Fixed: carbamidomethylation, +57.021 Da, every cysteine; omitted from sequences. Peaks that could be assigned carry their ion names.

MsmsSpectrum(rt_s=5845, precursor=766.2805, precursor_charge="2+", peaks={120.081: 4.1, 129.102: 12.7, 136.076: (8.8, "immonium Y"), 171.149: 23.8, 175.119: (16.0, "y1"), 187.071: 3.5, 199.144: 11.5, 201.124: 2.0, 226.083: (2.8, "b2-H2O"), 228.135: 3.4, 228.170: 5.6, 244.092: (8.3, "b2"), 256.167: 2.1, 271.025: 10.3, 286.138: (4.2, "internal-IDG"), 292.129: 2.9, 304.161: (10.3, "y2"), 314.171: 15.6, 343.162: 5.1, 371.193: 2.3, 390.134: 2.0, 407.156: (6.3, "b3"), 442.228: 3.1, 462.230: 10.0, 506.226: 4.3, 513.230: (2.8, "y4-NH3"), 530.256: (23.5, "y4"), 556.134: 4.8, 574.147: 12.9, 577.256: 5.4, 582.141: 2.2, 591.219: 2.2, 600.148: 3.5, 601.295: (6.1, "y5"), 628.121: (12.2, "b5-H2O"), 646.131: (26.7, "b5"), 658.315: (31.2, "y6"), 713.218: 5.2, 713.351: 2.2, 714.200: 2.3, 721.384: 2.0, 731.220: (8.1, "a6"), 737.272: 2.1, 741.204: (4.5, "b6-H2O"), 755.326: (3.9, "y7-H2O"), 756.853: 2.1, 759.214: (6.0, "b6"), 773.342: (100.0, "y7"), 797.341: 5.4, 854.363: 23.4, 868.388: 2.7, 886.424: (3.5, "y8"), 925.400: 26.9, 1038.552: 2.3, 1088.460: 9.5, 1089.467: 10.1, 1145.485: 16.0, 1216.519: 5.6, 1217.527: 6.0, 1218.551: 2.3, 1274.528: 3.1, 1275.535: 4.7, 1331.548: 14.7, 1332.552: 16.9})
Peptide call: QDYADIDGAPEER plus an iron(III) ion in place of three protons (+52.911 Da), site not determined [0.90]

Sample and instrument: Conditions of this sample: organism: Synechococcus; treatment: cyanophage infection. Protein digestion was performed with trypsin. Fragmentation was carried out by HCD, with Q Exactive as the instrument.